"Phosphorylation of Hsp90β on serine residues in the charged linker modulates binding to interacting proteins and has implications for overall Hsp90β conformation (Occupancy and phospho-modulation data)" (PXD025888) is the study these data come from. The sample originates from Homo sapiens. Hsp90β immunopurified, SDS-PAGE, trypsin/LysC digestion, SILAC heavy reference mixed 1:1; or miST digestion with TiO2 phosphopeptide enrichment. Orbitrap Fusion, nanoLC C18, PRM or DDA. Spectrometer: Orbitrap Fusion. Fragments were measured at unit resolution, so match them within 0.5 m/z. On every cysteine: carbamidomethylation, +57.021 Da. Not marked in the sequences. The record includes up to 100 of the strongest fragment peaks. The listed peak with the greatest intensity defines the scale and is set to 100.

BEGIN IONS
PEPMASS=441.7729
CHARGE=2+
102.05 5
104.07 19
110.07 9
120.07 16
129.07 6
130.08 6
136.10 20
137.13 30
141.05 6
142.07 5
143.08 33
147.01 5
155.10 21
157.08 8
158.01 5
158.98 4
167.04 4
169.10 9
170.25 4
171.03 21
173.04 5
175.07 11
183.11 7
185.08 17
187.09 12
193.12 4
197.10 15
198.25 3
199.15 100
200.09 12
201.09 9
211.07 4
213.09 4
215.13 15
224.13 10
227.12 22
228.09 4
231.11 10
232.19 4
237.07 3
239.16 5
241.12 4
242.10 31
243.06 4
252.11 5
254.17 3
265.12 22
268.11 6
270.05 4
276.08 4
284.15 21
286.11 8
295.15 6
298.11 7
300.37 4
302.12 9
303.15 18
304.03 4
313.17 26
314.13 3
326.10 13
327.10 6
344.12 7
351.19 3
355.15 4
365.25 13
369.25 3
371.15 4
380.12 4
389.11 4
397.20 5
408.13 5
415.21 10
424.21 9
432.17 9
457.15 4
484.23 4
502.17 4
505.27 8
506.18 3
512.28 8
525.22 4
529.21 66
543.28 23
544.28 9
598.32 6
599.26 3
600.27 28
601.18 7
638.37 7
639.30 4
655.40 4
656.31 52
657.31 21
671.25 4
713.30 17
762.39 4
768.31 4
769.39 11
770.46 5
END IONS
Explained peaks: {"y1+ +K[+8.0142]": 155.10, "y2+ +S": 242.10, "y3+ +A": 313.17, "y5+ +TE": 543.28, "y6+ +L": 656.31, "y7+ +I": 769.39, "b2+ +LI": 227.12, "y1-H2O+": 137.13, "y2-H2O+": 224.13, "y3-H2O+": 295.15, "y5-H2O+": 525.22, "y6-H2O+": 638.37, "a2+": 199.15, "y5+ isotope": 544.28, "y6+ isotope": 657.31, "y7+ isotope": 770.46}
Match: LILTEASK[+8.0142] (prob. 99%)
PTMs: a heavy SILAC label on K8 | Calculated monoisotopic mass: 881.5313 Da | Share of listed intensity explained: 34% | Protein: DnaJ homolog subfamily C member 11 (DNAJC11, Q9NVH1) | Measured neutral mass: 881.531 Da